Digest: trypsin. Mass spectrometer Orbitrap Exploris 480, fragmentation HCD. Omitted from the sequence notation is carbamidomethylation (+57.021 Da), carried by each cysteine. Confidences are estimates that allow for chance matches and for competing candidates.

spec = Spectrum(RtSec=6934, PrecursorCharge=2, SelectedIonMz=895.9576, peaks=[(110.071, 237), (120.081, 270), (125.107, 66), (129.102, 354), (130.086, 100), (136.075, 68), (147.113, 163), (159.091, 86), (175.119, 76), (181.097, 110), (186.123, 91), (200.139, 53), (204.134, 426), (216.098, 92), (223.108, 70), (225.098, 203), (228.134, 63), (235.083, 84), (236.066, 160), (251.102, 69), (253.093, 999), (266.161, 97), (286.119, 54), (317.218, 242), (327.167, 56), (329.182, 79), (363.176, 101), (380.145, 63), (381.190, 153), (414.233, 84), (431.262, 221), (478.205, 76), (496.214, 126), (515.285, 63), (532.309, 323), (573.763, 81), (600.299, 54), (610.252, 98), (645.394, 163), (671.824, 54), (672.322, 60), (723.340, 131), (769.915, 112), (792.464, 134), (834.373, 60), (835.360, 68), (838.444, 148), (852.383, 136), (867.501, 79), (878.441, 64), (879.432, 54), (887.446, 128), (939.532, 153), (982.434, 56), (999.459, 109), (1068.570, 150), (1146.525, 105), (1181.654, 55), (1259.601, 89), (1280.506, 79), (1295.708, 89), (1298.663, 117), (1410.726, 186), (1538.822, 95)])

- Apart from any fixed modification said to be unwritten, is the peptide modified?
  The answer is no.

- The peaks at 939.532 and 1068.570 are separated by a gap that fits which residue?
  Delta = 129.038; match: glutamate (E) (residue mass 129.043).

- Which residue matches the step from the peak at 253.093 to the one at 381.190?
  The gap amounts to 128.097; the matching residue is lysine (K) at residue mass 128.095.

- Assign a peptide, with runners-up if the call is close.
  DHKDNLEFFLTNLGK (secure)

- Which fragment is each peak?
  253.09 → b2
204.13 → y2
129.10 → y1-H2O
532.31 → y5
120.08 → immonium F
317.22 → y3
110.07 → immonium H
431.26 → y4
225.10 → a2
1410.73 → y12
645.39 → y6
147.11 → y1
939.53 → y8
381.19 → b3
1068.57 → y9
838.44 → y14^2+
852.38 → b7
792.46 → y7
723.34 → b6
887.45 → precursor-NH3^2+
496.21 → b4
769.92 → y13^2+
999.46 → b8
1146.53 → b9
363.18 → b3-H2O
130.09 → y1-NH3
610.25 → b5
266.16 → internal HK
1538.82 → y13
216.10 → internal TN
186.12 → y2-H2O
1295.71 → y11
1259.60 → b10
414.23 → y4-NH3
235.08 → b2-H2O
573.76 → b9^2+
329.18 → internal LTN
478.21 → b4-H2O
835.36 → b7-NH3
228.13 → internal NL
515.29 → y5-NH3
672.32 → b11-NH3^2+
834.37 → b7-H2O
982.43 → b8-NH3
1181.65 → y10
671.82 → b11-H2O^2+
200.14 → internal NL-CO

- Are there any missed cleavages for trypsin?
  1, on the C-terminal side of K3.